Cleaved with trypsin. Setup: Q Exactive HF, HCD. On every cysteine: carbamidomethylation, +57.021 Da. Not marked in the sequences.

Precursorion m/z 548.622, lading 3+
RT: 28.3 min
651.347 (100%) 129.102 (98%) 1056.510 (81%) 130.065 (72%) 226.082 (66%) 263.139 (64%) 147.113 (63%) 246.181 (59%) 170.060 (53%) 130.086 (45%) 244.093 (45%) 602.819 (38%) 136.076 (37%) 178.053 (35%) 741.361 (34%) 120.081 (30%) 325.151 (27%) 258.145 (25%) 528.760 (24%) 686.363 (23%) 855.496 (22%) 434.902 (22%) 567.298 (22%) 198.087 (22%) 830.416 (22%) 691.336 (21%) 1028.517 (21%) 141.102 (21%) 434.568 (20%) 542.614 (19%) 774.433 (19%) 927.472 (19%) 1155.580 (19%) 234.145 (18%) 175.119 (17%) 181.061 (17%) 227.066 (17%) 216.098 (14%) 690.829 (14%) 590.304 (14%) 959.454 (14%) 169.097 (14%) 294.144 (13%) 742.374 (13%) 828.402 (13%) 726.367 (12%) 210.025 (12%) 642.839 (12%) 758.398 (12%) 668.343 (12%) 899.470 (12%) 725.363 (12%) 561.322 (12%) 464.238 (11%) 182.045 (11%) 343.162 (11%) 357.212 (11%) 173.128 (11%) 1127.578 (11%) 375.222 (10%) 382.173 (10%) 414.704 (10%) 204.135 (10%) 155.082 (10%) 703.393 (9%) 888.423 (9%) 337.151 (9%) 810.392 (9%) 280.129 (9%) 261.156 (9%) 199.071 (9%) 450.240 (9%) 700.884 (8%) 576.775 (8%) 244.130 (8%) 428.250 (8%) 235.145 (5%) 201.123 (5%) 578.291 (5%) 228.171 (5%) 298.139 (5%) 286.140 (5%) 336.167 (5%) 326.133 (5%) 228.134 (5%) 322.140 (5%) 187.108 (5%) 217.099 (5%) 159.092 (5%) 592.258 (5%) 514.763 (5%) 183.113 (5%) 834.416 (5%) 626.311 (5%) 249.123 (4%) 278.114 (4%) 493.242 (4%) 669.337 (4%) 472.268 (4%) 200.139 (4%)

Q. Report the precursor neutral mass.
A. 1642.844 Da, i.e. (m/z − 1.00728) × 3.

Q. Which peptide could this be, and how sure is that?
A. QDVPAFRPGDSVEVK
P(correct): 0.90
Not ruled out: none close

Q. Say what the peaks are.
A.
651.347 y12++
129.102 y1-H2O
226.082 b2-H2O
147.113 y1
246.181 y2
130.086 y1-NH3
244.093 b2
602.819 y11++
120.081 immonium F
325.151 b3-H2O
434.902 y12+++ iso1
567.298 y10++
830.416 y8
691.336 b13-NH3++
434.568 y12+++
542.614 precursor-H2O+++
227.066 b2-NH3
216.098 a2
690.829 b13-H2O++
642.839 y12-NH3++
758.398 y14++
561.322 y5
343.162 b3
357.212 y3-H2O
375.222 y3
700.884 y13++
576.775 b11-H2O++
228.171 y2-H2O
326.133 b3-NH3
217.099 a2 iso1
626.311 b12-H2O++
493.242 b5-H2O
472.268 int(PAFR)